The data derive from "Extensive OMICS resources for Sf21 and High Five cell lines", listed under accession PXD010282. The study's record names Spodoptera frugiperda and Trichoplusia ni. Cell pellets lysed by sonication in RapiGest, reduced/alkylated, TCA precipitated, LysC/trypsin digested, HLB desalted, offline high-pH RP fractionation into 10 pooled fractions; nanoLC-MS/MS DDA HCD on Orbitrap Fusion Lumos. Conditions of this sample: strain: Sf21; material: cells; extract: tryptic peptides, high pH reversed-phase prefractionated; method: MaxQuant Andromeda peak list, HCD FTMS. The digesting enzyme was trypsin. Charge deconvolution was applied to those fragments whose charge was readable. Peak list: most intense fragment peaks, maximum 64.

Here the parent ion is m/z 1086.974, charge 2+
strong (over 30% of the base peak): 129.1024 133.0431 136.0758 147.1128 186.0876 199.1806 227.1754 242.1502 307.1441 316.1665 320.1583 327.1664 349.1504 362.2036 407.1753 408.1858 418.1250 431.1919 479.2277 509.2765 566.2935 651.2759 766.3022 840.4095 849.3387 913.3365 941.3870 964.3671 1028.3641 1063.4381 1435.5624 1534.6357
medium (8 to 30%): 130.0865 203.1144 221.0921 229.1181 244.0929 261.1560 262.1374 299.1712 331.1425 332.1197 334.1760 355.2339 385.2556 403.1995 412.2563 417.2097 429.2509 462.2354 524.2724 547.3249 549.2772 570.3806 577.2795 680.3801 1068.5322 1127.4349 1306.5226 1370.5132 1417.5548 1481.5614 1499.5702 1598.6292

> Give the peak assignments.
{"y1-H2O": 129.1024, "y1-NH3": 130.0865, "C(cam) immonium": 133.0431, "Y immonium": 136.0758, "y1": 147.1128, "a2": 199.1806, "b2": 227.1754, "internal GDA": 244.0929, "internal LQG": 299.1712, "y2": 307.1441, "internal GYV": 320.1583, "internal QGY": 349.1504, "b3": 355.2339, "b4": 412.2563, "internal LQGY": 462.2354, "y4": 479.2277, "y6": 651.2759, "y7": 766.3022, "y8-CH4SO": 849.3387, "y8": 913.3365, "y9-CH4SO": 964.3671, "y9": 1028.3641, "y10-CH4SO": 1063.4381, "y10": 1127.4349, "y12-CH4SO": 1306.5226, "y12": 1370.5132, "y13-CH4SO": 1435.5624, "y13-H2O": 1481.5614, "y13": 1499.5702, "y14-CH4SO": 1534.6357, "y14": 1598.6292}

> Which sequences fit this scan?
{"LLQGYVENEVDM[Oxidation]N[Deamidated]GDATC[Carbamidomethyl]K": 0.99}

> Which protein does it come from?
Uncharacterized protein LOC118269000 isoform X1 (LOC118269000, A0A9R0D4E8, Spodoptera frugiperda), residues 295 to 313.

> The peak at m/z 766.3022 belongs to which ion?
Ion y7 is the peak at m/z 766.3022: the last 7 residues (NGDATCK), charge 1+.